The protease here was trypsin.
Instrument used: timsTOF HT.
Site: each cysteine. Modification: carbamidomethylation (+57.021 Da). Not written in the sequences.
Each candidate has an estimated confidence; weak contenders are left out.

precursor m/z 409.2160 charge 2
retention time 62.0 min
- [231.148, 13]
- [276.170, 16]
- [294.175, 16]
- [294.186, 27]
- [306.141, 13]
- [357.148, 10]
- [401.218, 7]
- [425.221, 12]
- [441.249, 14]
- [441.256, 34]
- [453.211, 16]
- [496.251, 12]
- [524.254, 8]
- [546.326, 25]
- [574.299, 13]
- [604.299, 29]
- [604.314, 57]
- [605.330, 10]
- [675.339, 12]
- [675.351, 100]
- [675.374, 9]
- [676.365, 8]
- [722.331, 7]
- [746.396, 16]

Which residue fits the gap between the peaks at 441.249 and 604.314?
The observed gap, 163.065, agrees with the residue mass of tyrosine (Y), 163.063.

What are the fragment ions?
y2 +KF = 294.186, y3 +F = 441.249, y4 +Y = 604.314, y5 +A = 675.351, y6 +A = 746.396, b5 = 524.254, y2-H2O = 276.170

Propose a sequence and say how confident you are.
AAAYFKF
Posterior probability: 99%

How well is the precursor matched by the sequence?
+0.5 ppm, based on a calculated m/z of 409.2158.